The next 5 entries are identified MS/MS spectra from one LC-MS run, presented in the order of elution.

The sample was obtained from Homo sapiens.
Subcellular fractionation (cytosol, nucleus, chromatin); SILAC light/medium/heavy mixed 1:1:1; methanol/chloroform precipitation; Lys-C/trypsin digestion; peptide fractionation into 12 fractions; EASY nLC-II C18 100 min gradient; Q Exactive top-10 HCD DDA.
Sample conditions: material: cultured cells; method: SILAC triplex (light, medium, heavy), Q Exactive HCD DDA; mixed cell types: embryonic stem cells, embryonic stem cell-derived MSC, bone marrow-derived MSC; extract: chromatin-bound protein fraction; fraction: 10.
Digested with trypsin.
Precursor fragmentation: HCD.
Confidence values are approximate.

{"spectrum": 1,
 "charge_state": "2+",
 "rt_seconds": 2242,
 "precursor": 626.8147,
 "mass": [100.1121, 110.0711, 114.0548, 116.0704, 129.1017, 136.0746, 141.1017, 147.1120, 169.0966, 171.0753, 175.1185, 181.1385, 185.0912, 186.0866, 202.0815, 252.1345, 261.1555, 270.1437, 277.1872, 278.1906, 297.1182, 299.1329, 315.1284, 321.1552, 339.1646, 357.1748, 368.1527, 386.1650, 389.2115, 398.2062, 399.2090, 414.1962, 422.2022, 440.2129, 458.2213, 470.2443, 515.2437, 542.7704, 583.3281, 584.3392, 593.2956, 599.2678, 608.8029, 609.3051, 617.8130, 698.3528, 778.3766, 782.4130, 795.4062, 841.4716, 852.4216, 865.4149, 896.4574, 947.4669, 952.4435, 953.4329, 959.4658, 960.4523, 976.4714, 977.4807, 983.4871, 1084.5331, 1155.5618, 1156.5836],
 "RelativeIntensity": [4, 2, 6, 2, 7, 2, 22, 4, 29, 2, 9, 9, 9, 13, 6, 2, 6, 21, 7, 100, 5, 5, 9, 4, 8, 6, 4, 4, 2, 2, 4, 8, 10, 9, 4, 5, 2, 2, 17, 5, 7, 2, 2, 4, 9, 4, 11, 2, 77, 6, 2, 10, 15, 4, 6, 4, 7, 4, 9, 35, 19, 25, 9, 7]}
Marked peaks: 175.1185 [y1 +R], 399.2090 [y3 +SH], 470.2443 [y4 +A], 583.3281 [y5 +L], 698.3528 [y6 +D], 795.4062 [y7 +P], 398.2062 [y7^2], 896.4574 [y8 +T], 983.4871 [y9 +S], 1084.5331 [y10 +T], 542.7704 [y10^2], 1155.5618 [y11 +A], 169.0966 [b2 +PA], 270.1437 [b3 +T], 357.1748 [b4 +S], 458.2213 [b5 +T], 778.3766 [y7-NH3], 252.1345 [b3-H2O], 339.1646 [b4-H2O], 440.2129 [b5-H2O], 141.1017 [a2], 617.8130 [precursor-H2O^2], 110.0711 [imm(H)]
Putative peptide: PATSTPDLASHR (99%)
Molecular formula: C52H85N17O19; Precursor neutral mass: 1251.615 Da

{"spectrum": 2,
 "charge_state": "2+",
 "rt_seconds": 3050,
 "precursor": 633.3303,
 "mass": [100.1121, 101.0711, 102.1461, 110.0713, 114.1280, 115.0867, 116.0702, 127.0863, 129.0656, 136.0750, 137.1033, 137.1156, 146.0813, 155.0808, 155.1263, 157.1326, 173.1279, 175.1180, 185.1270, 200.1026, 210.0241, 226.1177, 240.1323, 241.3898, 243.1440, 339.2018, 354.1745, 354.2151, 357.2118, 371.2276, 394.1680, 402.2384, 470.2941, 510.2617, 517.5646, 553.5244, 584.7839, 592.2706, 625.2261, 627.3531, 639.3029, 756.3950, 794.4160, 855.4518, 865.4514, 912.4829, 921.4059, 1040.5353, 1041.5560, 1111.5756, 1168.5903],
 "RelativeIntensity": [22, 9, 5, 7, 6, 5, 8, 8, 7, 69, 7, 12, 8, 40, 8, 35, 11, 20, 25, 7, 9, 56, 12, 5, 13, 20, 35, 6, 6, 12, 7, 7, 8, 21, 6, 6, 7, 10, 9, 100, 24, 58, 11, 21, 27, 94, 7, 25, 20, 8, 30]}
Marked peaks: 175.1180 [y1 +R], 402.2384 [y3 +NL], 627.3531 [y5 +PQ], 756.3950 [y6 +E], 855.4518 [y7 +V], 912.4829 [y8 +G], 1040.5353 [y9 +Q], 1111.5756 [y10 +A], 1168.5903 [y11 +G], 155.0808 [b2 +PG], 226.1177 [b3 +A], 354.1745 [b4 +Q], 510.2617 [b6 +GV], 639.3029 [b7 +E], 394.1680 [b5-NH3], 127.0863 [a2], 129.0656 [int. GA], 200.1026 [int. AQ], 101.0711 [imm(Q)]
Putative peptide: PGAQGVEPQNLR (99%)
Molecular formula: C53H88N18O18; Precursor neutral mass: 1264.646 Da

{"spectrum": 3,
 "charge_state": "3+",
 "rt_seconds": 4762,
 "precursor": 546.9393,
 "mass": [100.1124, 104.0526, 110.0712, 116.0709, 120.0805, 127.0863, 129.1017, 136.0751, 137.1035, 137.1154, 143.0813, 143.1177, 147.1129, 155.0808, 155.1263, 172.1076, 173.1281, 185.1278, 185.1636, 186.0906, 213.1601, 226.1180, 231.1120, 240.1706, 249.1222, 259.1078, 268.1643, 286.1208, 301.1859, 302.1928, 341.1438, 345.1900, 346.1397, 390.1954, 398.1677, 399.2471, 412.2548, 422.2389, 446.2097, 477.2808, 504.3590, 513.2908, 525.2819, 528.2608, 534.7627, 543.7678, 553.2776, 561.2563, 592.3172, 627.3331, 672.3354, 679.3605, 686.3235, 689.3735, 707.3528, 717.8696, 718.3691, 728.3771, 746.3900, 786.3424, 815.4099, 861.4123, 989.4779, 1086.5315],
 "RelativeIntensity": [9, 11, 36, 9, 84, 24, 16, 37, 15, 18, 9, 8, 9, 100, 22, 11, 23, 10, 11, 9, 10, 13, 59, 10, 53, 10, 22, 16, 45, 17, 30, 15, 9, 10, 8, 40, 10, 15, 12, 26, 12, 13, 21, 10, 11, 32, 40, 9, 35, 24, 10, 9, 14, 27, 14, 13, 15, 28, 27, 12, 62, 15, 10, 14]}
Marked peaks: 147.1129 [y1 +K], 301.1859 [y3 +PG], 592.3172 [y6 +PGH], 689.3735 [y7 +P], 345.1900 [y7^2], 746.3900 [y8 +G], 861.4123 [y9 +D], 989.4779 [y11 +GA], 1086.5315 [y12 +P], 543.7678 [y12^2], 686.3235 [y15^2 +PGM], 155.0808 [b2 +PG], 268.1643 [b3 +L], 422.2389 [b5 +PG], 553.2776 [b6 +M], 707.3528 [b8 +PG], 129.1017 [y1-H2O], 672.3354 [y7-NH3], 534.7627 [y12-H2O^2], 127.0863 [a2], 240.1706 [a3], 525.2819 [a6], 679.3605 [a8], 226.1180 [int. PGA], 286.1208 [int. PGM], 341.1438 [int. PGAD], 398.1677 [int. PGADG], 446.2097 [int. PGHPG], 104.0526 [imm(M)], 110.0712 [imm(H)]
Putative peptide: PGLPGMPGADGPPGHPGK (99%)
Molecular formula: C72H111N21O21S; Precursor neutral mass: 1637.796 Da

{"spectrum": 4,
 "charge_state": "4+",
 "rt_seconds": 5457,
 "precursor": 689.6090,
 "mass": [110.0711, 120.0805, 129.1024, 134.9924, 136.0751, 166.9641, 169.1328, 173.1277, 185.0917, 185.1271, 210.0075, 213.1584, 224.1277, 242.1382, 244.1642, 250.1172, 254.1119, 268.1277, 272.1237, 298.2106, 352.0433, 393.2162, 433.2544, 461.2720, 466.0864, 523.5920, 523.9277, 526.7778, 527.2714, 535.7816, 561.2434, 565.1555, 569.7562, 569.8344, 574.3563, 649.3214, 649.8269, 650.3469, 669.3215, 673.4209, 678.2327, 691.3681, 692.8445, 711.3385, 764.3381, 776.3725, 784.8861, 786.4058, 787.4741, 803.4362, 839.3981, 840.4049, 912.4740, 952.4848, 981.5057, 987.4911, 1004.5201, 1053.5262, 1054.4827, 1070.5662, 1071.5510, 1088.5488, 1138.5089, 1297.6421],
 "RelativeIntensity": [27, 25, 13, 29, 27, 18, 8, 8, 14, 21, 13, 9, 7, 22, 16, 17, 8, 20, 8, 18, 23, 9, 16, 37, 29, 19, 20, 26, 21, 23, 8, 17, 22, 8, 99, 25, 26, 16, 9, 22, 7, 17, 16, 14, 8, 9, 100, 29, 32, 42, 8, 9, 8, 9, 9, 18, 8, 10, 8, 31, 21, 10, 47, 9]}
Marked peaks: 244.1642 [y2 +PK], 711.3385 [y6], 839.3981 [y7 +Q], 952.4848 [y8 +L], 1053.5262 [y9 +T], 527.2714 [y9^2], 1297.6421 [y11 +PF], 649.3214 [y11^2], 692.8445 [y12^2 +S], 784.8861 [y14^2 +PS], 523.5920 [y14^3], 433.2544 [b4], 803.4362 [b8], 129.1024 [y1-H2O], 776.3725 [y14-NH3^2], 393.2162 [b8-H2O^2], 1070.5662 [b11-H2O], 535.7816 [b11-H2O^2], 169.1328 [a2], 254.1119 [int. PSS-H2O], 272.1237 [int. PSS], 110.0711 [imm(H)], 120.0805 [imm(F)], 523.9277 [y14^3 13C], 649.8269 [y11^2 13C], 840.4049 [y7 13C]
Putative peptide: PVVHPTATPSTVPSSPFTLQSDHQPK (90%)
Molecular formula: C123H191N33O39; Precursor neutral mass: 2754.407 Da

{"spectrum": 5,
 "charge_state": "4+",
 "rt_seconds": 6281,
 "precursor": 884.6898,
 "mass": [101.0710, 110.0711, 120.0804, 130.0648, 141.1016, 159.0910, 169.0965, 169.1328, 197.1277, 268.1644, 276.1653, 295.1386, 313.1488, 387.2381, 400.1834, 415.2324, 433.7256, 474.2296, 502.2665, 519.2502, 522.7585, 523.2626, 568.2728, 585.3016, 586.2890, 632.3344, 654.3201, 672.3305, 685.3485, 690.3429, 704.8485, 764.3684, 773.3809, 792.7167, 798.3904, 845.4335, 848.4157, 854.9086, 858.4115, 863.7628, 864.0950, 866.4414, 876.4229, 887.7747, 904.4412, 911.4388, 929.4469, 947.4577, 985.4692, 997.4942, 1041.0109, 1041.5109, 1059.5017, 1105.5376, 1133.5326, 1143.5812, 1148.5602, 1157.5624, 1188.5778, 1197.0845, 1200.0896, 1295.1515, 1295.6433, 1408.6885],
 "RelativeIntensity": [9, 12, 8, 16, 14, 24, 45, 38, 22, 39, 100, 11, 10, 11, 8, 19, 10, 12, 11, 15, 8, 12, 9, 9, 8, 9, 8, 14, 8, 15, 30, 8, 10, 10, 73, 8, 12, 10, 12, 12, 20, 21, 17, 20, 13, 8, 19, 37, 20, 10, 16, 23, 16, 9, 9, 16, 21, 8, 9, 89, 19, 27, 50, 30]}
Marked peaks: 276.1653 [y2 +TR], 519.2502 [y5 +GAD], 632.3344 [y6 +L], 866.4414 [y8 +PH], 433.7256 [y8^2], 1408.6885 [y13], 704.8485 [y13^2], 773.3809 [y14^2 +H], 854.9086 [y15^2 +Y], 904.4412 [y16^2 +V], 997.4942 [y18^2 +SV], 1041.0109 [y19^2 +S], 1197.0845 [y22^2 +PSQ], 798.3904 [y22^3], 1295.1515 [y24^2 +PV], 863.7628 [y24^3], 169.0965 [b2 +PA], 268.1644 [b3 +V], 415.2324 [b4 +F], 502.2665 [b5 +S], 690.3429 [b7 +TS], 876.4229 [b8 +W], 947.4577 [b9 +A], 1143.5812 [b11 +PV], 764.3684 [y14-H2O^2], 1188.5778 [y22-NH3^2], 585.3016 [b6-H2O], 672.3305 [b7-H2O], 858.4115 [b8-H2O], 929.4469 [b9-H2O], 141.1016 [a2], 387.2381 [a4], 169.1328 [int. PV-CO], 197.1277 [int. PV], 295.1386 [int. PSQ-H2O], 313.1488 [int. PSQ], 400.1834 [int. PSQS], 101.0710 [imm(Q)], 110.0711 [imm(H)], 120.0804 [imm(F)], 159.0910 [imm(W)], 864.0950 [y24^3 13C], 1041.5109 [y19^2 13C], 1295.6433 [y24^2 13C]
Putative peptide: PAVFSTSWAPVPSQSSVVYHPYGPQPHLGADTR (99%)
Molecular formula: C162H235N43O47; Precursor neutral mass: 3534.730 Da